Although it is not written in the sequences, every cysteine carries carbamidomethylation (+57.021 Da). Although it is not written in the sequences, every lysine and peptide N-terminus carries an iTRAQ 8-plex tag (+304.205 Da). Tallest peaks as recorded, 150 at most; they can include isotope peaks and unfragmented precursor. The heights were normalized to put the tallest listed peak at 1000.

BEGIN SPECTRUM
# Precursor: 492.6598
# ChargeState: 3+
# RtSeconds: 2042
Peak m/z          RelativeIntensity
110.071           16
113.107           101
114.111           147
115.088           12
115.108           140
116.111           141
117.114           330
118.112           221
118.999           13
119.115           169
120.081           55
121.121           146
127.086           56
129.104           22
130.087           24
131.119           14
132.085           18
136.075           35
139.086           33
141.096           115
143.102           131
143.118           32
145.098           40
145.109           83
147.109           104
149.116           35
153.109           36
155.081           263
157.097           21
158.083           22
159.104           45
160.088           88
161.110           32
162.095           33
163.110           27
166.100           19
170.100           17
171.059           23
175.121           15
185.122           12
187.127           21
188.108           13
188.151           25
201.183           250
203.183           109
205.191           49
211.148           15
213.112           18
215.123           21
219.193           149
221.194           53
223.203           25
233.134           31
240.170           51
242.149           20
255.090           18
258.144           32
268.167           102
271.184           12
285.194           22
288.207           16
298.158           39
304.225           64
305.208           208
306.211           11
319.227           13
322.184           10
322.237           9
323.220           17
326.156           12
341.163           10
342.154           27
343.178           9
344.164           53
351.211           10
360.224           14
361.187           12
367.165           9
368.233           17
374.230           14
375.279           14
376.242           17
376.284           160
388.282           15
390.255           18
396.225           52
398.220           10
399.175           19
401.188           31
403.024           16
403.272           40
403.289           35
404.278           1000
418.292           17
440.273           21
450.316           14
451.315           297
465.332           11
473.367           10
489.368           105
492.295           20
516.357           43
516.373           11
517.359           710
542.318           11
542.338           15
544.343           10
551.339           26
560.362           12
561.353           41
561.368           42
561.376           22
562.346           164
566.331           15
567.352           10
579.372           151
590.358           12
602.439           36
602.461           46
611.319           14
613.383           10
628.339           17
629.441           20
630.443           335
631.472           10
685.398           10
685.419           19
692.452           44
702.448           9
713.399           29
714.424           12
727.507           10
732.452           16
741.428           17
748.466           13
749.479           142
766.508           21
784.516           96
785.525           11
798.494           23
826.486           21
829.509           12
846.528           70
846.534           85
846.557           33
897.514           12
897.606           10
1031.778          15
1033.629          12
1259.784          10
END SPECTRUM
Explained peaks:
* 451.315 = y1 +K
* 579.372 = y2 +Q
* 692.452 = y3 +L
* 749.479 = y4 +G
* 846.534 = y5 +P
* 404.278 = b1 +V
* 517.359 = b2 +L
* 630.443 = b3 +L
* 727.507 = b4 +P
* 784.516 = b5 +G
* 897.606 = b6 +L
* 562.346 = y2-17
* 732.452 = y4-17
* 829.509 = y5-17
* 766.508 = b5-18
* 376.284 = a1
* 489.368 = a2
* 127.086 = internal PG-28
* 155.081 = internal PG
* 242.149 = internal LQ
* 305.208 = whole tag
* 113.107 = reporter
* 114.111 = reporter
* 115.108 = reporter
* 116.111 = reporter
* 117.114 = reporter
* 118.112 = reporter
* 119.115 = reporter
* 121.121 = reporter
* 306.211 = whole tag 13C
* 785.525 = b5 13C
Putative peptide: VLLPGLQK (99%)
Modified residues: only the fixed ones
Theoretical neutral mass: 1474.9697 Da
Mass error: -8.2 ppm
Intensity explained: 59%
Cleavages seen: 7 of 7
Species: Mus musculus
Precursor neutral mass: 1474.958 Da

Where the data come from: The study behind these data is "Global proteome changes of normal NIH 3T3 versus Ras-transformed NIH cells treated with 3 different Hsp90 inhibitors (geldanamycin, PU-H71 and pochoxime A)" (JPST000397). Origin (species): Mus musculus. Conditions of this sample: material: cultured fibroblast cells; time: 24 h treatment; medium: DMEM with 10% fetal bovine serum; mixed in run: normal NIH-3T3 and Ras-transformed NIH-3T3 cells treated with vehicle (DMSO), geldanamycin, PU-H71 or pochoxime A. The protein sample was treated with trypsin for digestion. Mass spectrometer used: TripleTOF 5600.